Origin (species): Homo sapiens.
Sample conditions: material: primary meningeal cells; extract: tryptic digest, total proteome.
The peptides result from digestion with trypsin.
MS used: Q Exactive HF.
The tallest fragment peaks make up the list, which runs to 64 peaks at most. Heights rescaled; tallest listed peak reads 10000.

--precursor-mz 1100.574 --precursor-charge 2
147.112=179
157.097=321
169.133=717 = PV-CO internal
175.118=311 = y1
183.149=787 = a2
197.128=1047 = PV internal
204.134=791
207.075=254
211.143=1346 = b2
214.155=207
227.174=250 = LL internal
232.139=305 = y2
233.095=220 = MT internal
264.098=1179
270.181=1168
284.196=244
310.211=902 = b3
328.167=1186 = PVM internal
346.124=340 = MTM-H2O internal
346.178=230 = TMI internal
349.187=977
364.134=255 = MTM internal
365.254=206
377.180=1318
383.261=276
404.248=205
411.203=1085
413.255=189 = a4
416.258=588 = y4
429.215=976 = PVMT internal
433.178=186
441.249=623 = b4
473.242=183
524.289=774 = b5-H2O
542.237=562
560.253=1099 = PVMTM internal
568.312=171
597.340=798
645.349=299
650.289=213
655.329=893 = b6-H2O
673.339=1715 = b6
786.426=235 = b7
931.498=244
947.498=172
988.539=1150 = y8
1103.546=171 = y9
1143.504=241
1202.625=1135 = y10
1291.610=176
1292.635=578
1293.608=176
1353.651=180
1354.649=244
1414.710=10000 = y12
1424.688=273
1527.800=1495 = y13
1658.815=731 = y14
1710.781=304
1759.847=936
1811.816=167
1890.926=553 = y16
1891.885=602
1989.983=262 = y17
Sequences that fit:
  LPVMTMIPDVDC(cam)LLWAIGR	99%
Modified residues: carbamidomethylation on C12
Molecular formula: C99H162N24O26S3
Calculated monoisotopic mass: 2199.1254 Da
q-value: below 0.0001
Source protein: Glutathione reductase, mitochondrial (GSR, P00390)
Residues: 317-335
Residues the ladder does not order: L1-P2, P8-D9, C12-W15, A16-I17